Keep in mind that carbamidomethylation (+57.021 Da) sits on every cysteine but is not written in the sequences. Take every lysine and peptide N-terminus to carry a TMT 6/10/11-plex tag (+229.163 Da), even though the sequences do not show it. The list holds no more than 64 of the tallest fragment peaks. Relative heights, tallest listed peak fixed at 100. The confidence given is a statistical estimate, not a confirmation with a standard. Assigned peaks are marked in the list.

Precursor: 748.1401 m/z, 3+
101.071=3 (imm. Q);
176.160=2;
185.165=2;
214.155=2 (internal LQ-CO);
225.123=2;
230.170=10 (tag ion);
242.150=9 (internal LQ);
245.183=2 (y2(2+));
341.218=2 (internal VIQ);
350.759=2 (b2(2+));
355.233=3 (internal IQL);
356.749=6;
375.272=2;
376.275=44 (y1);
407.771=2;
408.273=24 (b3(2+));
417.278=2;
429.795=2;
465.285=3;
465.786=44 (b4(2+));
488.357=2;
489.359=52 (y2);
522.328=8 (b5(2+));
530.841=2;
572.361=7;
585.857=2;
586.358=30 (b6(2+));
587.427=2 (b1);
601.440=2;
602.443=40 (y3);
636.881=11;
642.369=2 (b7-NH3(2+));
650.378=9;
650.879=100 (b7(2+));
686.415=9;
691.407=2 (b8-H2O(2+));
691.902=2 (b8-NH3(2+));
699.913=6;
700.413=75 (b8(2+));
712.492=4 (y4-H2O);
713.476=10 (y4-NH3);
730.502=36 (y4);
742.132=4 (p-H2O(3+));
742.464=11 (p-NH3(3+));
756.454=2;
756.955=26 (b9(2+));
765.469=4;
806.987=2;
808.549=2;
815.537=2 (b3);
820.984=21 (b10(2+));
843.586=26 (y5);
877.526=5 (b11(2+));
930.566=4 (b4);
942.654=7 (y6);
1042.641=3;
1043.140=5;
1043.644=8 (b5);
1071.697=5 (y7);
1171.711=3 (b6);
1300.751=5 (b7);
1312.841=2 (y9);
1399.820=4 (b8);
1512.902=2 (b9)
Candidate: KIDDLQEVIQLLK
ID confidence: almost certain
Molecular formula: C94[13C]12H183N20[15N]3O28; Calculated monoisotopic mass: 2241.3917 Da; Precursor mass error: +3.0 ppm; Matched intensity: 88%; Bond coverage: 12 of 12; Protein match: Nucleotide-binding protein DQK91_17750 (DQK91_17750, A0A6P1ZDF2); Species: Oceanidesulfovibrio marinus; Measured neutral mass: 2241.398 Da; Order taken from the database: none

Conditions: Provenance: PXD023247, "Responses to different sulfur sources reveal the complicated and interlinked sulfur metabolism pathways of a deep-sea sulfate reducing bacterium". Organism of origin: Oceanidesulfovibrio marinus. The sample: run type: fraction series; strain: CS1; material: cells. The proteins were cleaved with trypsin. The instrument was Q Exactive Plus, and the fragmentation method was HCD.